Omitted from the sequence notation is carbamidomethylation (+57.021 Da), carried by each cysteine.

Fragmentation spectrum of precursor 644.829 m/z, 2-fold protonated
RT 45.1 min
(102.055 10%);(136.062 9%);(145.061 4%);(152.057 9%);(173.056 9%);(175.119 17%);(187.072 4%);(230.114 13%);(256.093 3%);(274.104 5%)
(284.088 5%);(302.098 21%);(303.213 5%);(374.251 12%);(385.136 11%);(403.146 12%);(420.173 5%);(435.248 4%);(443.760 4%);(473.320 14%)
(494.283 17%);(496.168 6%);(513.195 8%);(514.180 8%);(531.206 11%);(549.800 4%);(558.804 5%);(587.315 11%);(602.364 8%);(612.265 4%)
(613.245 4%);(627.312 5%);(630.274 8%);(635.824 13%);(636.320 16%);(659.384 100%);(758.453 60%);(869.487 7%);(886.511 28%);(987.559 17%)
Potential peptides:
  N[Deamidated]GETQVGEVAKR, probability 99%
Intensity explained: 93%
Bond coverage: 11 of 11
Protein: Chaperone protein DnaK (dnaK, P45554)
Position in protein: 44-55
Taxon: Staphylococcus aureus
Residues whose order the peaks leave open: none
Annotation:
  659.384 y6
  758.453 y7
  886.511 y8
  302.098 b3
  494.283 y9++
  987.559 y9
  175.119 y1
  636.320 parent-NH3++
  473.320 y4
  635.824 parent-H2O++
  230.114 TQ internal
  374.251 y3
  403.146 b4
  587.315 y11++
  385.136 b4-H2O
  531.206 b5
  102.055 immonium E
  173.056 b2
  513.195 b5-H2O
  630.274 b6
  514.180 b5-NH3
  602.364 y5
  869.487 y8-NH3
  284.088 b3-H2O
  303.213 y2
  274.104 a3
  558.804 y10++
  435.248 y8-NH3++
  612.265 b6-H2O
  443.760 y8++
  613.245 b6-NH3
  187.072 GE internal
  145.061 a2
  549.800 y10-H2O++

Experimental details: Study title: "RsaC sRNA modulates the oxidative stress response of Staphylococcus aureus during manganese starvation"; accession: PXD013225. Source organism: Staphylococcus aureus. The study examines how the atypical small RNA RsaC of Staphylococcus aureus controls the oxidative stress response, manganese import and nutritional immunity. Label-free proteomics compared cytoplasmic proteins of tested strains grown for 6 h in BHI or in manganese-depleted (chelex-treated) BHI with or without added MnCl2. Recorded for this sample: material: cytoplasmic proteins; method: label-free nanoLC-MS/MS. Cleaved with trypsin.